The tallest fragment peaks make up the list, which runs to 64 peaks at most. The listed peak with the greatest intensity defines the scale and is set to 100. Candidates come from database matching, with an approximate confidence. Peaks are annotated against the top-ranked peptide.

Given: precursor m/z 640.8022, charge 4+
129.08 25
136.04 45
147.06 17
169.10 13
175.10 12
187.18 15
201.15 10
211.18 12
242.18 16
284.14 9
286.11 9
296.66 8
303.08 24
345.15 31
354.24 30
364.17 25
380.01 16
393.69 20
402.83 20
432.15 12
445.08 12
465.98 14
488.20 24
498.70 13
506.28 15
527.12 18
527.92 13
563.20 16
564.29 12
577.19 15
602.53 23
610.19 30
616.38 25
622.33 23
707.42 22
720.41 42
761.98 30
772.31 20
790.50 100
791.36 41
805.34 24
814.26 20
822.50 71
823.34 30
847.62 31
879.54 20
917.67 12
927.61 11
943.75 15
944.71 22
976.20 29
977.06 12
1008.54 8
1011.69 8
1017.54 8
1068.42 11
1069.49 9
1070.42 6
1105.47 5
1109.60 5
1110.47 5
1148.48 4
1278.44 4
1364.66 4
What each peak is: 175.10 y1 +R; 303.08 y2 +Q; 432.15 y3 +E; 563.20 y4 +M; 1068.42 y8; 720.41 y11++ +TNR; 822.50 y13++ +GM[Oxidation]; 927.61 y15++ +PL; 976.20 y16++ +P; 1011.69 y17++ +A; 610.19 b7; 707.42 b8 +P; 354.24 b8++; 402.83 b9++ +P; 488.20 b11++ +LG; 286.11 y2-NH3; 136.04 imm. Y; 1069.49 y8 iso1
Proposed sequence: SGSGLHAPPLGM[Oxidation]TNRPNMYMEQR
Match confidence: 95%
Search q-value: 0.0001
Observed mass: 2559.180 Da
Order not fixed by the main ion series: S1-H6, T13-R15, P16-Y19

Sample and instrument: The sample comes from Xenopus laevis. Sample conditions: material: egg extract; extract: biotinylated H3.3 N-terminal tail peptide pull-down, streptavidin beads. Cleavage enzyme: trypsin. Fragment spectra were generated by HCD and measured on Orbitrap Fusion. Fragment masses are of low resolution, good to about 0.5 m/z.